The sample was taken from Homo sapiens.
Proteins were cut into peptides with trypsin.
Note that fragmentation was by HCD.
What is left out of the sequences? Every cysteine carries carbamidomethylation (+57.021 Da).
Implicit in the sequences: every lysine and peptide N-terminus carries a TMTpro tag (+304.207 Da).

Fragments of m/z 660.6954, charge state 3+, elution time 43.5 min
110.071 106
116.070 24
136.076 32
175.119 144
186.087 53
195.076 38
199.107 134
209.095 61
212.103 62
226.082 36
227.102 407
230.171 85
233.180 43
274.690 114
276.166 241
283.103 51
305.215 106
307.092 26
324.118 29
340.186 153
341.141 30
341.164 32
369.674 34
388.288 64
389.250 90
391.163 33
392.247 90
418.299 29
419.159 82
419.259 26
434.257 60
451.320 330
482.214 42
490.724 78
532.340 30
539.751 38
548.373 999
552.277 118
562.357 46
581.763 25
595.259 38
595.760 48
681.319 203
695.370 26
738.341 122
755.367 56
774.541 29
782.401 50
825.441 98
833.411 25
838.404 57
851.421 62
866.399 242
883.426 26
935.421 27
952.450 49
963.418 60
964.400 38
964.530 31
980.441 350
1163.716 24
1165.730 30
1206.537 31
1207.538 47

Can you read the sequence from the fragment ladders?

For the precursor at m/z 660.6954 in charge state 3+, the neutral mass is 1979.064 Da.

We read the y series from the C-terminus, starting from water plus a proton (19.018):
y1 451.320: +432.302 = K(+304.21)
y2 548.373: +97.053 = P
y4 774.541: +226.168 = a gap consistent with L/I + L/I
Intact peptide (MH+) less the final y ion: 1205.53 = a stretch of undetermined residues

The b ladder begins at 1.007 (a proton) and is read from the N-terminus:
b1 392.247: +391.240 = S with the terminal +304.21
b2 552.277: +160.030 = C(+57.02)
b3 681.319: +129.042 = E
b4 738.341: +57.022 = G
b5 866.399: +128.058 = Q
b6 980.441: +114.042 = N
b8 1206.537: +226.096 = a gap that fits E + P (order open)

From these steps alone: SCEGQN<gap 226.096><gap 226.168>PK.

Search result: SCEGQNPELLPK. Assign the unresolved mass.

226.096 Da is PE, whose residues add up to 226.095.
226.168 Da is LL, whose residues add up to 226.168.
Whole peptide: calculated 1979.064 Da, measured 1979.064.

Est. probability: 0.99
Peak identities: 186.087 = int GQ, 199.107 = int PE-CO, 212.103 = int NP, 227.102 = int PE, 274.690 = y2++, 305.215 = tag ion, 340.186 = int PEL, 392.247 = b1, 451.320 = y1, 548.373 = y2, 552.277 = b2, 681.319 = b3, 738.341 = b4, 774.541 = y4, 838.404 = a5, 866.399 = b5, 952.450 = a6, 963.418 = b6-NH3, 980.441 = b6, 1206.537 = b8